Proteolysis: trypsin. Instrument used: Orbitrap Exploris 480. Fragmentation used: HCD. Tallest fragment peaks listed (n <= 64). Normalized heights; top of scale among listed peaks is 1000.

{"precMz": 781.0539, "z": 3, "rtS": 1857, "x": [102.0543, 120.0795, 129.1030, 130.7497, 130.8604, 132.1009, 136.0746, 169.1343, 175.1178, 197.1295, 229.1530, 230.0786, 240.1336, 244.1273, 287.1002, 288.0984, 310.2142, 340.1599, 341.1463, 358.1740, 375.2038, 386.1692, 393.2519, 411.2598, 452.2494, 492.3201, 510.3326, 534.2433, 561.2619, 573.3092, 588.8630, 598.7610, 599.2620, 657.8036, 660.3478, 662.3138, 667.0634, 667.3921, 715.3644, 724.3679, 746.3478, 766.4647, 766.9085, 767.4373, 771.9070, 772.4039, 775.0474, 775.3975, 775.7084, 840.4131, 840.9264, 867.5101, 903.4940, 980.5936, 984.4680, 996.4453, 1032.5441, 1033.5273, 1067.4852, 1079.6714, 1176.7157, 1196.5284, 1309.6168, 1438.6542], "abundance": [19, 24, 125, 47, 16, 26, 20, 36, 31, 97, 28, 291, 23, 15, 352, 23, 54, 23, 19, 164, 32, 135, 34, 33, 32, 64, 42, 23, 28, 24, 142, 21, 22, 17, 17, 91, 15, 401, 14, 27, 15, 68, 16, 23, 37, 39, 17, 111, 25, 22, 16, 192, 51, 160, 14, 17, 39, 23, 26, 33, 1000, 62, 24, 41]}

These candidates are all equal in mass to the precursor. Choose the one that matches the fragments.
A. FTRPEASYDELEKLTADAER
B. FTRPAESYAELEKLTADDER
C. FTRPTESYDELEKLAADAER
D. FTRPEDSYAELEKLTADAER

D fits best. b and y ions with a match: 16 for A, 2 for B, 3 for C and 18 for D.

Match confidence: near certain
Ions assigned: 102.0543 (imm E), 120.0795 (imm F), 136.0746 (imm Y), 175.1178 (y1), 358.1740 (y3-NH3), 375.2038 (y3), 452.2494 (y8^2), 534.2433 (b9^2), 561.2619 (y5), 573.3092 (y10^2), 598.7610 (b10^2), 599.2620 (b10^2 iso1), 662.3138 (y6), 746.3478 (b6), 775.0474 (precursor-H2O^3), 775.3975 (y7), 840.4131 (b14^2), 903.4940 (y8), 996.4453 (b8), 1032.5441 (y9), 1067.4852 (b9), 1196.5284 (b10), 1309.6168 (b11), 1438.6542 (b12)
Another precursor seems to contribute: NDGVPVITVPGGIAPR (2+, m/z 781.44): 230.0786 (b2), 287.1002 (b3), 386.1692 (b4), 667.3921 (y7), 766.4647 (y8), 867.5101 (y9), 980.5936 (y10), 1176.7157 (y12)